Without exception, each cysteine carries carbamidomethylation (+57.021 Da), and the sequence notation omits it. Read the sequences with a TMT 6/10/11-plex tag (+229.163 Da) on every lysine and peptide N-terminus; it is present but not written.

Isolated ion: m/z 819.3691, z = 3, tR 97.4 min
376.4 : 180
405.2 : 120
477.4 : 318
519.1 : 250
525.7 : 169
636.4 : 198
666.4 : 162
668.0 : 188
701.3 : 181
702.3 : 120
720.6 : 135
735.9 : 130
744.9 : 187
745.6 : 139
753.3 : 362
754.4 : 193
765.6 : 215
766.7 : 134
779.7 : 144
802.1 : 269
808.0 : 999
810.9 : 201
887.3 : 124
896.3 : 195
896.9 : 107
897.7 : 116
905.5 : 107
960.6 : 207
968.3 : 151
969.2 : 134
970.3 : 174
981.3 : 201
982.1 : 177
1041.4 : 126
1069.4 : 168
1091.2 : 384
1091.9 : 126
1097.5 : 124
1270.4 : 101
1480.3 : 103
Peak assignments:
y3 405.2
y4 519.1
y5 666.4
b10^2 701.3
b11-H2O^2 735.9
b11^2 744.9
y6 753.3
y6+i 754.4
y14-H2O^2 810.9
b14^2 896.3
b6 905.5
b15-H2O^2 960.6
y8 968.3
b17^2 1091.2
b9 1270.4
Candidate sequences:
  LMSQESYSDMSSQSFNETR 0.90
PTMs: only the fixed ones
Elemental formula: C98[13C]4H159N26[15N]O39S2
Theoretical neutral mass: 2455.0834 Da
Share of listed intensity explained: 37%
Bonds covered: 9 of 18
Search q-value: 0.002
Protein match: Prickle-like protein 2 (Prickle2, Q80Y24)
Position in protein: 477-495
Measured neutral mass: 2455.085 Da

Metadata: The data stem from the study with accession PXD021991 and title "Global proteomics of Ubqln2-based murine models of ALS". The study's record names Homo sapiens and Mus musculus. The sample: material: hippocampus; tmt channels: Ubqln2 knockout and wild type littermates mixed; method: TMT10-plex SPS-MS3, Orbitrap Fusion; fraction: 3. Digestion: trypsin. These are CID spectra. Expect fragment mass errors of up to 0.5 m/z.